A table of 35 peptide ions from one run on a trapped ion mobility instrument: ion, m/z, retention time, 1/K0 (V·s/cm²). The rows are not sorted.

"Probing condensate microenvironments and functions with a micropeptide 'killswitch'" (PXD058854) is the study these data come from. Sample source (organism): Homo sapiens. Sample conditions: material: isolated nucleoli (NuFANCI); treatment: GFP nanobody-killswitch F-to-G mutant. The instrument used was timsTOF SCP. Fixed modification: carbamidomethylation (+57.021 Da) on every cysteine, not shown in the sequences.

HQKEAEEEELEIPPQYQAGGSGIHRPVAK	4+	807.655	27.1	0.985
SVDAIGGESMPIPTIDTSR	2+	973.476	42.9	1.137
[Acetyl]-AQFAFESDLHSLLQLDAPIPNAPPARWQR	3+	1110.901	62.4	1.203
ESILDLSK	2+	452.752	33.0	0.827
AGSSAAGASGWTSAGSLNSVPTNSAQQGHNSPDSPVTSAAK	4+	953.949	31.2	1.124
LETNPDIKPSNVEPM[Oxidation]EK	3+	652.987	22.7	0.878
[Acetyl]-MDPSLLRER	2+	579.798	34.7	0.908
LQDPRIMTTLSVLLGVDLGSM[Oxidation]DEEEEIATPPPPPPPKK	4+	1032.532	61.4	1.238
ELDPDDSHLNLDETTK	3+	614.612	27.9	0.827
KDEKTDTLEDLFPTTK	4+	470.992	37.6	0.778
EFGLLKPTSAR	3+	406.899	28.9	0.753
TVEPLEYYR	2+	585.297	30.6	0.884
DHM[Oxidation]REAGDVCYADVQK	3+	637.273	15.8	0.888
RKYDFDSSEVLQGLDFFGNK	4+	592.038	50.5	0.877
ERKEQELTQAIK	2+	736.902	16.0	1.017
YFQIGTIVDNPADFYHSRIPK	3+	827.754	45.5	1.044
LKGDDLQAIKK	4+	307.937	15.7	0.672
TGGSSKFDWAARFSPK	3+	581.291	32.3	0.875
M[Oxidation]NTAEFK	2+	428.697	12.5	0.761
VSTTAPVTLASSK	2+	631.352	24.1	0.921
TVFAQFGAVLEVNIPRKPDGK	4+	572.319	48.6	0.818
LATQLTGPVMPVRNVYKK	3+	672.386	32.3	0.901
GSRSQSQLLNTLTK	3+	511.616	27.6	0.763
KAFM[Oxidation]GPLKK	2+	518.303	12.4	0.847
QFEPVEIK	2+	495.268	29.1	0.891
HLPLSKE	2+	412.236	14.7	0.773
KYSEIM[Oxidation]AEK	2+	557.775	12.1	0.855
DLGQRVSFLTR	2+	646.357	33.2	0.956
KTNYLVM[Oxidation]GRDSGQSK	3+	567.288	12.6	0.831
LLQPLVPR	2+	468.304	34.1	0.816
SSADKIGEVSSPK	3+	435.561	14.8	0.794
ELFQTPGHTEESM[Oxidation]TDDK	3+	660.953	22.2	0.846
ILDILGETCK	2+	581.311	39.2	0.898
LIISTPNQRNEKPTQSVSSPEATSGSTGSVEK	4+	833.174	24.7	1.050
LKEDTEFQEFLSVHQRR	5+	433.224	34.2	0.719